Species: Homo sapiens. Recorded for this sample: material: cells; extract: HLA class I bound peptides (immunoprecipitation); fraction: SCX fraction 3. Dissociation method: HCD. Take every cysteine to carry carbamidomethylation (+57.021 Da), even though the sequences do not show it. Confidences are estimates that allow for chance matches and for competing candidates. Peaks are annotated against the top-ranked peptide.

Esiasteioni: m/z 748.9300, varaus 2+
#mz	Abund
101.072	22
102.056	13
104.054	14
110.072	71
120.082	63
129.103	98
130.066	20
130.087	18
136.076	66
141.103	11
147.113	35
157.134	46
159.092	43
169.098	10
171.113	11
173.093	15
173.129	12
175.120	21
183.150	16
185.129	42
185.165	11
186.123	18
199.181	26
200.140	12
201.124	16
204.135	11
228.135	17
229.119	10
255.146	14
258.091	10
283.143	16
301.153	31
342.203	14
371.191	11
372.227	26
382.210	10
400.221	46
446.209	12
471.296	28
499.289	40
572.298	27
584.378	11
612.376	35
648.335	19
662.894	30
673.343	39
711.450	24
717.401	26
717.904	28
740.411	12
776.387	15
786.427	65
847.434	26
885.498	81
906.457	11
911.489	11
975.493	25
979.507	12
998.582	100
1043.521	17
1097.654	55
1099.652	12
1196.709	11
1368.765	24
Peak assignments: {"173.093": "y2+", "572.298": "y5+", "673.343": "y6+", "786.427": "y7+", "885.498": "y8+", "998.582": "y9+", "1097.654": "y10+", "1196.709": "y11+", "1368.765": "y13+", "186.123": "b2+", "301.153": "b3+", "400.221": "b4+", "499.289": "b5+", "612.376": "b6+", "711.450": "b7+", "662.894": "b12++", "169.098": "b2-NH3+", "283.143": "b3-H2O+", "382.210": "b4-H2O+", "372.227": "a4+", "471.296": "a5+", "584.378": "a6+", "740.411": "p-NH3++", "371.191": "int. GDVV", "159.092": "imm W"}
Sequences that fit:
* KGDVVIVLTGWRPG [0.99]
PTMs: none; Molecular formula: C69H113N19O18; Precursor error: -3.8 ppm; Explained intensity: 46%; Precursor neutral mass: 1495.845 Da; Order taken from the database: G10-R12, P13-G14